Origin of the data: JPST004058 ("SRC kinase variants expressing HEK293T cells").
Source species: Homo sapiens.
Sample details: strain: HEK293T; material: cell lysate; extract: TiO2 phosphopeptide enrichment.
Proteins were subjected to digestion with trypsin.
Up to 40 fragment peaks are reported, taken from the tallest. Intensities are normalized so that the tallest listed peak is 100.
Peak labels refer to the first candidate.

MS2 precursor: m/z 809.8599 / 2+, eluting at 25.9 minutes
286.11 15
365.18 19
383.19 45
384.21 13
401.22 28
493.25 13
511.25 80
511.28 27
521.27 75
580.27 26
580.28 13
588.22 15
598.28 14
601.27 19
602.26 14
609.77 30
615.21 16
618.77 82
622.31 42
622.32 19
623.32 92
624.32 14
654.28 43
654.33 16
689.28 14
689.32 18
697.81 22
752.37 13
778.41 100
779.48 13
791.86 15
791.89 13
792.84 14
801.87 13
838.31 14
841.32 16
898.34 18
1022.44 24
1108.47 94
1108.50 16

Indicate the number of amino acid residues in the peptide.
Residue count: 15.

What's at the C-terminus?
That is arginine (R).

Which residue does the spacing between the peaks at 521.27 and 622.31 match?
Gap of 101.04 observed, consistent with residue mass 101.05 for threonine (T).

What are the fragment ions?
521.27 = y5, 622.31 = y6 +T, 778.41 = y8 +GV, 1108.47 = y10 +SY[+79.9663], 618.77 = y11 2+ +Q, 654.28 = y12 2+ +A, 697.81 = y13 2+ +S, 383.19 = b4, 511.25 = b5 +Q, 598.28 = b6 +S, 841.32 = b7 +Y[+79.9663], 898.34 = b8 +G, 609.77 = y11-H2O 2+, 689.28 = y13-NH3 2+, 365.18 = b4-H2O, 493.25 = b5-H2O, 580.27 = b6-H2O

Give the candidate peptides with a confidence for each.
[-17.0265]-QLSAQSY[+79.9663]GVTSSTAR (prob. 99%)

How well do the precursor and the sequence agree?
The error is +1.0 ppm relative to the theoretical m/z of 809.8591.

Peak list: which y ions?
y5, y6, y8, y10, y11, y12 and y13.